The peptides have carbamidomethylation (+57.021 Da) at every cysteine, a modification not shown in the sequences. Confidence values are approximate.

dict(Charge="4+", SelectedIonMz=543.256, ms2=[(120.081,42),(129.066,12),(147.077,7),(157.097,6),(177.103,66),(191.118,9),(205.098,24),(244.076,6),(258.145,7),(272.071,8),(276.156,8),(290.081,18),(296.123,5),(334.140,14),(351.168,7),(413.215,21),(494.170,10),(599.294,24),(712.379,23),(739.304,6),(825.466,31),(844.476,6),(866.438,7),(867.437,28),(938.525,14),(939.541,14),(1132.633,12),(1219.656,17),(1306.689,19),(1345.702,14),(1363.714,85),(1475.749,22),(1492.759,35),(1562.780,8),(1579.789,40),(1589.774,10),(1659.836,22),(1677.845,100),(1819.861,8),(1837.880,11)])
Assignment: GFECPSEGSSGHLLLWHEK
Estimated confidence: 0.99
Modifications: only the fixed ones
Molecular formula: C96H140N26O30S
Intensity explained: 64%
Cleavages seen: 14 of 18
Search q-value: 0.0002
Precursor neutral mass: 2168.995 Da
Ions assigned: 120.08 (immonium F) | 177.10 (a2+) | 205.10 (b2+) | 258.15 (y2-H2O+) | 272.07 (internal-EC-H2O) | 276.16 (y2+) | 290.08 (internal-EC) | 334.14 (b3+) | 413.22 (y3+) | 494.17 (b4+) | 599.29 (y4+) | 712.38 (y5+) | 825.47 (y6+) | 1132.63 (y9+) | 1219.66 (y10+) | 1306.69 (y11+) | 1345.70 (y12-H2O+) | 1363.71 (y12+) | 1492.76 (y13+) | 1579.79 (y14+) | 1819.86 (y16-NH3+)

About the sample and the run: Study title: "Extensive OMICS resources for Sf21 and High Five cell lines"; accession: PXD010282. The study's record names Spodoptera frugiperda and Trichoplusia ni. Recorded for this sample: strain: High Five; material: cells; extract: tryptic peptides, high pH reversed-phase prefractionated; method: MaxQuant Andromeda peak list, HCD FTMS. The peptides result from digestion with trypsin. Note that fragments of known charge are reported as if singly charged.